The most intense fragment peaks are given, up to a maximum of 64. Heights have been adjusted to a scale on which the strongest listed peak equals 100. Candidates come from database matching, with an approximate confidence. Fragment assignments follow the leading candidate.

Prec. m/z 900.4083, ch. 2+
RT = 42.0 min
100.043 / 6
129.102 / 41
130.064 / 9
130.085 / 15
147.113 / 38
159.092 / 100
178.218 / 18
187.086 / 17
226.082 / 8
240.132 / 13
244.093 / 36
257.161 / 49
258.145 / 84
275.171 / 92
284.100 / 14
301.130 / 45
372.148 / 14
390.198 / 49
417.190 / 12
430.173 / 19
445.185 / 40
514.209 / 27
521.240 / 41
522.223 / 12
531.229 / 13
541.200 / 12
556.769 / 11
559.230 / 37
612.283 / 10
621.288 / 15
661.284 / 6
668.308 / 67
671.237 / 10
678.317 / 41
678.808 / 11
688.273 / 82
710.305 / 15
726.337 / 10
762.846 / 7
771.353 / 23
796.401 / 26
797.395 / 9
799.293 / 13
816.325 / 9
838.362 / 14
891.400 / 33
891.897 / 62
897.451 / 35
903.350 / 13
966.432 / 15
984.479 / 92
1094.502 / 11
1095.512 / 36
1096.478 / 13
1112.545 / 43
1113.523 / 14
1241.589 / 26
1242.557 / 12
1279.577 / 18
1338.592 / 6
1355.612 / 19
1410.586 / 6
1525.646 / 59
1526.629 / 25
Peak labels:
- 147.113: y1 +K
- 275.171: y2 +Q
- 390.198: y3 +D
- 521.240: y4 +M
- 668.308: y5 +F
- 796.401: y6 +K
- 897.451: y7 +T
- 984.479: y8 +S
- 1112.545: y9 +Q
- 556.769: y9 2+
- 1241.589: y10 +E
- 621.288: y10 2+
- 1355.612: y11 +N
- 678.317: y11 2+
- 771.353: y12 2+ +W
- 445.185: b3 +[-17.0265]-QFW
- 559.230: b4 +N
- 688.273: b5 +E
- 816.325: b6 +Q
- 903.350: b7 +S
- 1279.577: b10 +TKF
- 1525.646: b12 +MD
- 129.102: y1-H2O
- 130.085: y1-NH3
- 257.161: y2-H2O
- 258.145: y2-NH3
- 1095.512: y9-NH3
- 612.283: y10-H2O 2+
- 1338.592: y11-NH3
- 762.846: y12-NH3 2+
- 671.237: b5-NH3
- 799.293: b6-NH3
- 417.190: a3
- 531.229: a4
- 891.400: prec-H2O 2+
- 891.897: prec-NH3 2+
- 226.082: NE-H2O internal
- 244.093: NE internal
- 301.130: WN internal
- 372.148: NEQ internal
- 430.173: WNE internal
- 159.092: imm(W)
- 678.808: y11 2+ 13C
- 797.395: y6 13C
- 1526.629: b12 13C
Candidate: [-17.0265]-QFWNEQSTKFMDQK 0.99
Formula: C81H114N20O25S | Theoretical neutral mass: 1798.7985 Da | Precursor error: +2.0 ppm | Explained intensity: 86% | Bonds covered: 12 of 13 | Precursor neutral mass: 1798.802 Da

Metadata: Precursors were fragmented using HCD; instrument: Orbitrap Fusion ETD. Origin: chemical peptide synthesis.